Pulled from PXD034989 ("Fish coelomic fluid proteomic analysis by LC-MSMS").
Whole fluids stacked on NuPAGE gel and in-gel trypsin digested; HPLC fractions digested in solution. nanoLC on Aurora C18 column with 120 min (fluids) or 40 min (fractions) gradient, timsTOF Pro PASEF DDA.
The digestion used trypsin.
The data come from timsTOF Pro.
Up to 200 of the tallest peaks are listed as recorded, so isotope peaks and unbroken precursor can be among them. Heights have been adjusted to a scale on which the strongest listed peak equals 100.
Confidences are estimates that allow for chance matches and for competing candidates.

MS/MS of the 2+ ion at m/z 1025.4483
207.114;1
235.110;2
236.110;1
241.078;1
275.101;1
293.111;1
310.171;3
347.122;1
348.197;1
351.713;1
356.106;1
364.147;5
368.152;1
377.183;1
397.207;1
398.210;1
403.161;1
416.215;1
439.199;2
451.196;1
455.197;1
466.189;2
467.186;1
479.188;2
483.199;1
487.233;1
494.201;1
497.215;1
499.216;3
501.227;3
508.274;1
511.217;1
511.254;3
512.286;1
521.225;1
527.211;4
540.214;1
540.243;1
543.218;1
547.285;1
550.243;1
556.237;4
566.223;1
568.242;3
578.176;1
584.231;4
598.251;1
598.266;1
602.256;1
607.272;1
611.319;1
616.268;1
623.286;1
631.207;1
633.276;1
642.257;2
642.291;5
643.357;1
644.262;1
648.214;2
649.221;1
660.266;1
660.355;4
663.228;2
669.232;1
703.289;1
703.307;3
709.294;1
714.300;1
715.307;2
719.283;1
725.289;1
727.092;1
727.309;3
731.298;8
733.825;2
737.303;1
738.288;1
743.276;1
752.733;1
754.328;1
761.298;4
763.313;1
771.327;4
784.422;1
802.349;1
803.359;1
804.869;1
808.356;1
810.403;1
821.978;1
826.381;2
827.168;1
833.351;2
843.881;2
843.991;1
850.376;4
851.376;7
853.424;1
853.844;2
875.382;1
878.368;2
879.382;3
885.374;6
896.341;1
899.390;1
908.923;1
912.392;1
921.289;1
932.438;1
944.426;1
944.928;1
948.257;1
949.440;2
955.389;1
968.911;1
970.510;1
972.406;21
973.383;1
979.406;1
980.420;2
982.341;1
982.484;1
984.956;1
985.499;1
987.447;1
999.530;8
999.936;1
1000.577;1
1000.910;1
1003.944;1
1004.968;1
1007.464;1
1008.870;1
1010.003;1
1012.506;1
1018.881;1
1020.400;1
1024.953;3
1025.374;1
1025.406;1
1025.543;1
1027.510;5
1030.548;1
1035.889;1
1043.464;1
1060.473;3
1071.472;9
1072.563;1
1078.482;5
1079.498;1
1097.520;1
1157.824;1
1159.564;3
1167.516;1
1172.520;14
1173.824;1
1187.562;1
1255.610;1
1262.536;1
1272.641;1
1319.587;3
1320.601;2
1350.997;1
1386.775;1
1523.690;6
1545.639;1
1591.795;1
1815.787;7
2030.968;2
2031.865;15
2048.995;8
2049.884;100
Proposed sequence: YAEYGFFTVSNEMNSYK 0.99
Mods: none | Chemical formula: C94H128N20O30S | Precursor mass error: -0.3 ppm | Residues whose order the peaks leave open: Y1-A2, Y16-K17
Fragment ions: 2049.884 -> parent, 972.406 -> y8, 1172.520 -> y10, 1071.472 -> y9, 731.298 -> b6, 1815.787 -> y15, 1523.690 -> y13, 885.374 -> y7, 642.291 -> y5, 364.147 -> b3, 1078.482 -> b9, 584.231 -> b5, 771.327 -> y6, 556.237 -> a5, 850.376 -> a7, 527.211 -> b4, 499.216 -> a4, 511.254 -> y4, 310.171 -> y2, 703.307 -> a6, 1060.473 -> b9-18, 1319.587 -> y11, 1320.601 -> y11 13C, 733.825 -> y12^2, 878.368 -> b7, 843.881 -> y14^2, 235.110 -> b2, 397.207 -> y3, 566.223 -> b5-18, 979.406 -> b8, 899.390 -> y15-18^2, 955.389 -> y8-17, 1262.536 -> b11-17, 207.114 -> a2